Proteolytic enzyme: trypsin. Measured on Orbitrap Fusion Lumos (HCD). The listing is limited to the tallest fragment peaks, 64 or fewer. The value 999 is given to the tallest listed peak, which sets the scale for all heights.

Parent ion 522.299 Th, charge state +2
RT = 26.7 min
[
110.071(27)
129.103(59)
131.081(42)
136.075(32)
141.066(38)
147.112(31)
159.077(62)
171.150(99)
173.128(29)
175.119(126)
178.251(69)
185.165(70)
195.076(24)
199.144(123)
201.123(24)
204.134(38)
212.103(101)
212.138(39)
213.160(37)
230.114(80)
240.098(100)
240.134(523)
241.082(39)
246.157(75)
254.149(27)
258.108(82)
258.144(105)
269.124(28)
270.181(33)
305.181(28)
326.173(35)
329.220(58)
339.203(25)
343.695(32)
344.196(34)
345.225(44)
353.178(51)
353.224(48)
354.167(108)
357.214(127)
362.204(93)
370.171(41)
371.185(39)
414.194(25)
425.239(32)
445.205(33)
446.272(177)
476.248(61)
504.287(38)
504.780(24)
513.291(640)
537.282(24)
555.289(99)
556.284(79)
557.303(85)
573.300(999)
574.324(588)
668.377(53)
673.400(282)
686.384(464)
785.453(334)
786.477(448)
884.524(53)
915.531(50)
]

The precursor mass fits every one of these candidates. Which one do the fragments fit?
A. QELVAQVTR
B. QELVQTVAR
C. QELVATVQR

Which one? B, QELVQTVAR. Matching b and y ions: 7 for A, 10 for B and 7 for C.

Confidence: almost certain
Marked peaks:
- internal TV-CO, 173.128
- y1, 175.119
- internal LV-CO, 185.165
- internal TV, 201.123
- internal LV, 213.160
- a2, 230.114
- b2-H2O, 240.098
- b2-NH3, 241.082
- y2, 246.157
- b2, 258.108
- y3, 345.225
- b3-H2O, 353.178
- b3-NH3, 354.167
- b3, 371.185
- y4, 446.272
- p-H2O(2+), 513.291
- y5-NH3, 557.303
- y5, 574.324
- y6, 673.400
- y7, 786.477
- y8, 915.531
Probable co-eluting peptide: GTVVLPNGTGK [z=2] - y1 147.112, b2 159.077, y2 204.134, b3 258.144, y3 305.181, b4 357.214, y4 362.204, y5 476.248, y6 573.300, y7 686.384, y8 785.453, y9 884.524